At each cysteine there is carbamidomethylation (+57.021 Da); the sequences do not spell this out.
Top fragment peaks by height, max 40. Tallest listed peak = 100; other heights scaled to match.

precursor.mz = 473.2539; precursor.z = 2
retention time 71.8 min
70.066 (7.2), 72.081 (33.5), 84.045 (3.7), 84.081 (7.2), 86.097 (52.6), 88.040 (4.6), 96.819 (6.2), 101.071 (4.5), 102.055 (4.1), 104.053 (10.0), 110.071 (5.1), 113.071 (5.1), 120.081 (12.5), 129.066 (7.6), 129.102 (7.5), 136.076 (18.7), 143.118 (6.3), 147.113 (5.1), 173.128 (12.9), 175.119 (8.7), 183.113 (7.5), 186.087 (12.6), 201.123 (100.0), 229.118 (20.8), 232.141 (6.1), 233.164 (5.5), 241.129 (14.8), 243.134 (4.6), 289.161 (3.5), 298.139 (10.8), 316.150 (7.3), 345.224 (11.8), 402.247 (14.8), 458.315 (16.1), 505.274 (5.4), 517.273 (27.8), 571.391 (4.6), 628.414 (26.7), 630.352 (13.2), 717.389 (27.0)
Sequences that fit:
* DLSIDLNR (near certain)
Calculated mass: 944.4927 Da; Precursor mass error: +0.6 ppm; From protein: Tryptophan biosynthesis protein TrpCF (trpC, Q8X7B7); Protein positions: 191-198; Taxon: Escherichia coli; Neutral mass: 944.493 Da
Peak assignments:
70.066 (7.2) (?), 72.081 (33.5) (?), 84.045 (3.7) (?), 84.081 (7.2) (?), 86.097 (52.6) (Imm-L/I), 88.040 (4.6) (a1+), 96.819 (6.2) (?), 101.071 (4.5) (?), 102.055 (4.1) (?), 104.053 (10.0) (?), 110.071 (5.1) (?), 113.071 (5.1) (?), 120.081 (12.5) (?), 129.066 (7.6) (?), 129.102 (7.5) (?), 136.076 (18.7) (?), 143.118 (6.3) (?), 147.113 (5.1) (?), 173.128 (12.9) (?), 175.119 (8.7) (y1+), 183.113 (7.5) (?), 186.087 (12.6) (?), 201.123 (100.0) (a2+), 229.118 (20.8) (b2+), 232.141 (6.1) (?), 233.164 (5.5) (?), 241.129 (14.8) (?), 243.134 (4.6) (?), 289.161 (3.5) (y2+), 298.139 (10.8) (b3-H2O+), 316.150 (7.3) (b3+), 345.224 (11.8) (?), 402.247 (14.8) (y3+), 458.315 (16.1) (?), 505.274 (5.4) (?), 517.273 (27.8) (y4+), 571.391 (4.6) (?), 628.414 (26.7) (?), 630.352 (13.2) (y5+), 717.389 (27.0) (y6+)

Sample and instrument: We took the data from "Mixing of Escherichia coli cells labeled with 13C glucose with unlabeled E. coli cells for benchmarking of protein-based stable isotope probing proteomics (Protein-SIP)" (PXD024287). Sample from Escherichia coli. The sample: strain: K-12; material: cell pellet; medium: M9 minimal medium with glucose. Protease used: trypsin. Spectra were acquired by HCD fragmentation; the instrument was Q Exactive Plus.